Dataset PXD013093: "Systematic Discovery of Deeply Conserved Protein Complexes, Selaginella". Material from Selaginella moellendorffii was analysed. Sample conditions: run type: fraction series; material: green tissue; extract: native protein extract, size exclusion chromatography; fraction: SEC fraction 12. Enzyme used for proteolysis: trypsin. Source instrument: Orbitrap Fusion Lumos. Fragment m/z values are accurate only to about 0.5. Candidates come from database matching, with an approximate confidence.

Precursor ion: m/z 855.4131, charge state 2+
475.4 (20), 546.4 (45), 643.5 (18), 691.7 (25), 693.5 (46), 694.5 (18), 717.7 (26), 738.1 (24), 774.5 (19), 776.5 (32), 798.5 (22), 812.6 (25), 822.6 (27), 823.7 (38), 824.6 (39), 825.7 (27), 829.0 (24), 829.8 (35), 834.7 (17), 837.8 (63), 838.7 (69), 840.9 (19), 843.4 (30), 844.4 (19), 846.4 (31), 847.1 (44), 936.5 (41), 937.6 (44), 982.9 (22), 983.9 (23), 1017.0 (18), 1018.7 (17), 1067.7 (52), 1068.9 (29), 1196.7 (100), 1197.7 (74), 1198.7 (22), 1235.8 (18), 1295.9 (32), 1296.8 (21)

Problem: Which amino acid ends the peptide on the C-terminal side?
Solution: The residue is arginine (R).

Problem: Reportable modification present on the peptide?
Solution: No modifications to list.

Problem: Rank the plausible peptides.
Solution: LSTLVEMNEFADNAR
Confidence: 99%

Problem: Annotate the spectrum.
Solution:
| m/z | ion |
|---|---|
| 475.4 | y4 |
| 546.4 | y5 +A |
| 693.5 | y6 +F |
| 822.6 | y7 +E |
| 936.5 | y8 +N |
| 1067.7 | y9 +M |
| 1196.7 | y10 +E |
| 1295.9 | y11 +V |
| 643.5 | b6 |
| 774.5 | b7 +M |
| 1235.8 | b11 |
| 846.4 | precursor-H2O++ |
| 694.5 | y6 isotope |
| 1068.9 | y9 isotope |
| 1197.7 | y10 isotope |
| 1296.8 | y11 isotope |

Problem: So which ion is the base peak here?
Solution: m/z 1196.7 is assigned as y10, that is, the last 10 residues (EMNEFADNAR), charge 1+.

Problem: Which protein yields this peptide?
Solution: Eukaryotic translation initiation factor 3 subunit C (SELMODRAFT_437467, D8QR29), residues 770 to 784; it is shared, with other genes numbering 1.

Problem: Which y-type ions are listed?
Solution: y4, y5, y6, y7, y8, y9, y10 and y11.

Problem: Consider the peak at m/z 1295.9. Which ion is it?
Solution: mz=1295.9; ion=y11; description=the last 11 residues (VEMNEFADNAR), charge 1+